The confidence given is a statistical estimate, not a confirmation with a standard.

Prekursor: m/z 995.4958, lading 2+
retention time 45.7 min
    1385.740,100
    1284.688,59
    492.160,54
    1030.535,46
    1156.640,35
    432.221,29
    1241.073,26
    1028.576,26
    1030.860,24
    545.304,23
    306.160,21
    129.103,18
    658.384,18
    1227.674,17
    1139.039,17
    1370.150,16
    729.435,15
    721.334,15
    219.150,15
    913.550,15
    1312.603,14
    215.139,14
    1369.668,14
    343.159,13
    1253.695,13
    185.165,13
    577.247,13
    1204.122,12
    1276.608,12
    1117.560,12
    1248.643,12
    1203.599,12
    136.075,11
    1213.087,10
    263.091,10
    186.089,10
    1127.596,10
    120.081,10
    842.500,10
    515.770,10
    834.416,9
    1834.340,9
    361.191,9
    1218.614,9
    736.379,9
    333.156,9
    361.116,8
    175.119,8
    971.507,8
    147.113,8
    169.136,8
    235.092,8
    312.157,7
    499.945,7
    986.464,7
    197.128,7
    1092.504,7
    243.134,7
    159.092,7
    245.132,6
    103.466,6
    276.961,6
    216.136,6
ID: MMNDITGAQDALALLGEAR
Estimated confidence: secure
Mods: none
Molecular formula: C82H140N24O29S2
Intensity explained: 46%
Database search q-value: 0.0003
Precursor neutral mass: 1988.977 Da
Specificity: one end was not made by the enzyme
Order taken from the database: N3-D4, A11-L12, G16-A18
Assignments: 175.119 = y1 | 432.221 = y4 | 545.304 = y5 | 658.384 = y6 | 729.435 = y7 | 913.550 = y9 | 1028.576 = y10 | 1156.640 = y11 | 1227.674 = y12 | 1284.688 = y13 | 1385.740 = y14 | 263.091 = b2 | 492.160 = b4 | 235.092 = a2 | 197.128 = int. IT-H2O | 215.139 = int. IT | 343.159 = int. NDI | 361.116 = int. MND

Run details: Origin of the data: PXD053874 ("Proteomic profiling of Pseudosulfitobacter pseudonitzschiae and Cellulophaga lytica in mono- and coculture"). The study covers Cellulophaga lytica and Pseudosulfitobacter pseudonitzschiae. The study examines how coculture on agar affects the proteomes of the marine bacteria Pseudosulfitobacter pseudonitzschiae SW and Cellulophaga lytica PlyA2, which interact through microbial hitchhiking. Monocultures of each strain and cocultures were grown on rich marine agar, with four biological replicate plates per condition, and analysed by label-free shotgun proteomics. The sample: material: cells from agar colonies; medium: RMAR agar (1.2% agar). The proteins were cleaved with trypsin. Spectra were acquired by HCD fragmentation; the instrument was Orbitrap Exploris 480.